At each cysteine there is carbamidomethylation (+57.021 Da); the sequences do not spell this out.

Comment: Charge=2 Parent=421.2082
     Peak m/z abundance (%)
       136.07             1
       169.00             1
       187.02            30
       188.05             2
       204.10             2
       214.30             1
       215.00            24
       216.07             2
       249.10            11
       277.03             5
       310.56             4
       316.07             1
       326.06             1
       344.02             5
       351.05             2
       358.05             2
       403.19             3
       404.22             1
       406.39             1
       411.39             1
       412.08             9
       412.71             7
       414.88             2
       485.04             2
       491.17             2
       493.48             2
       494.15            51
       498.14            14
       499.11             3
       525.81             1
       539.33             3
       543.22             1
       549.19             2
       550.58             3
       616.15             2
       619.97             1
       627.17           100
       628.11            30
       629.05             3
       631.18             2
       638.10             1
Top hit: DVEFFGK (prob. 0.95)
Modifications: none; Error: +0.1 ppm; Cleavages seen: 3 of 6; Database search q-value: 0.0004; Protein match: C2 domain-containing protein (KP509_01G070400, A0A8T2VI06); Position in protein: 82-88; Precursor neutral mass: 840.402 Da; Order not shown by the fragments: D1-V2, F5-K7
Fragment assignments: a2+ = 187.02, b2+ = 215.00, b3+ = 344.02, y3+ = 351.05, parent-H2O++ = 412.08, y4+ = 498.14, y4+ isotope = 499.11, y5+ = 627.17, y5+ isotope = 628.11

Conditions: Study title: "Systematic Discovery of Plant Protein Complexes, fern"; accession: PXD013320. The sample was taken from Ceratopteris richardii. Native protein complexes of fern (Ceratopteris richardii) frond extract were separated by size exclusion chromatography to profile co-fractionating proteins. Runs are consecutive fractions of a single separation, with no treatment comparison. Sample details: run type: fraction series; material: frond extract; extract: native extract, size exclusion chromatography. Enzymatic digestion was performed using trypsin. These spectra were measured on Orbitrap Fusion. Fragment tolerance: 0.5 m/z.